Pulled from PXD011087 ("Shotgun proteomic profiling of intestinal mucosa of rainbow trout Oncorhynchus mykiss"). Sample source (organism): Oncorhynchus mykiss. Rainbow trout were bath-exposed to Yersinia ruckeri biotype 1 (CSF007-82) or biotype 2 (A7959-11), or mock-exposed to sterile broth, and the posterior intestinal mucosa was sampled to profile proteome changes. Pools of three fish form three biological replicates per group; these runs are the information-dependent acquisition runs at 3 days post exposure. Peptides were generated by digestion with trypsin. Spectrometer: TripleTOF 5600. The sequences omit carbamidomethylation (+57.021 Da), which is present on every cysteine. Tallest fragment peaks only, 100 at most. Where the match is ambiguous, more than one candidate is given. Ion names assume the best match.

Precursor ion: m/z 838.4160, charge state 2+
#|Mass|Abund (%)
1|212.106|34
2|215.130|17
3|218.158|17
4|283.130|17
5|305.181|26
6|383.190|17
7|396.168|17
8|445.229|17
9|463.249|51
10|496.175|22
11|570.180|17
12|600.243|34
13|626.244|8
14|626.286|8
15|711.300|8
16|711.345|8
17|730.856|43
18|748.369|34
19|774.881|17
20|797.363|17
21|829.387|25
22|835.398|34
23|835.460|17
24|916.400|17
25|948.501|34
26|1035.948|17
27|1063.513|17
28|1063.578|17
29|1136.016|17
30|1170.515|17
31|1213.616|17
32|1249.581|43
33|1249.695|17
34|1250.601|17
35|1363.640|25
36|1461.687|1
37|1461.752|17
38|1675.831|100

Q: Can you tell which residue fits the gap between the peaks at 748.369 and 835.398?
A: The two peaks differ by 87.029; this matches serine (S), residue mass 87.032.

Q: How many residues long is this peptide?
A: Length: 16 residues.

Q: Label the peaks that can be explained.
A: 305.181 (y3), 445.229 (y5-H2O), 463.249 (y5), 626.286 (int. PNWDL), 711.300 (b6-NH3), 730.856 (y14++), 748.369 (y8), 835.398 (y9), 948.501 (y10), 1063.513 (y11), 1249.581 (y12), 1363.640 (y13)

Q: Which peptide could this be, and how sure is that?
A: KSPNWDLSAVDGTSAK (confidence 0.99)

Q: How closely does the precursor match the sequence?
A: The theoretical value, m/z 838.4179, yields a relative error of -2.3 ppm.

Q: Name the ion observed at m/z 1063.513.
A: The peak at m/z 1063.513 comes from y11, that is, the last 11 residues (DLSAVDGTSAK), charge 1+.

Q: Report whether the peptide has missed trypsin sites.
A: 1 missed, following K1.